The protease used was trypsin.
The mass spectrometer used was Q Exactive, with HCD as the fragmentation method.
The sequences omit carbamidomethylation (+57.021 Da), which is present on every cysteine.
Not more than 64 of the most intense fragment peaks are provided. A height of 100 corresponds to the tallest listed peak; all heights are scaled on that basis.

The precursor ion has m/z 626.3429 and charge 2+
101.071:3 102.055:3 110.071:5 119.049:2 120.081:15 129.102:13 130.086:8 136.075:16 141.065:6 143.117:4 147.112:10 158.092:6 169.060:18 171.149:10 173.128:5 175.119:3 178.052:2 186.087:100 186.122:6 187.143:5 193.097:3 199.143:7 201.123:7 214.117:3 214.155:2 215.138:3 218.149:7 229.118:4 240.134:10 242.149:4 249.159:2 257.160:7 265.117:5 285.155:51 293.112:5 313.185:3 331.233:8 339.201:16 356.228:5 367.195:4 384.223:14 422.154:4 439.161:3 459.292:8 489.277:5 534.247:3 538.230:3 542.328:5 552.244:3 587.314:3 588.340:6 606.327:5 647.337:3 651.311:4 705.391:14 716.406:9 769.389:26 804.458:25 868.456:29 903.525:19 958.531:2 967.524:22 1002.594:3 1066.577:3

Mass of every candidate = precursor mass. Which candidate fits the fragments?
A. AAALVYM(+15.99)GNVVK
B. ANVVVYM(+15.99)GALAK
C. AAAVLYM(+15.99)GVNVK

Select B (ANVVVYM(+15.99)GALAK). In terms of matched b and y ions, the counts are 3 for A, 11 for B and 4 for C.

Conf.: high, 99%
Interpreted peaks: {"147.112": "y_1", "218.149": "y_2", "331.233": "y_3", "459.292": "y_5", "606.327": "y_6", "769.389": "y_7", "868.456": "y_8", "967.524": "y_9", "186.087": "b_2", "285.155": "b_3", "384.223": "b_4", "129.102": "y_1-H2O", "130.086": "y_1-NH3", "201.123": "y_2-NH3", "542.328": "y_6-CH4SO", "705.391": "y_7-CH4SO", "804.458": "y_8-CH4SO", "903.525": "y_9-CH4SO", "1002.594": "y_10-CH4SO", "169.060": "b_2-NH3", "367.195": "b_4-NH3", "158.092": "a_2", "257.160": "a_3", "356.228": "a_4", "171.149": "int VV-CO", "186.122": "int NV-CO", "199.143": "int VV", "214.117": "int NV", "242.149": "int GAL", "313.185": "int NVV", "439.161": "int YM(+15.99)GA", "136.075": "immonium Y"}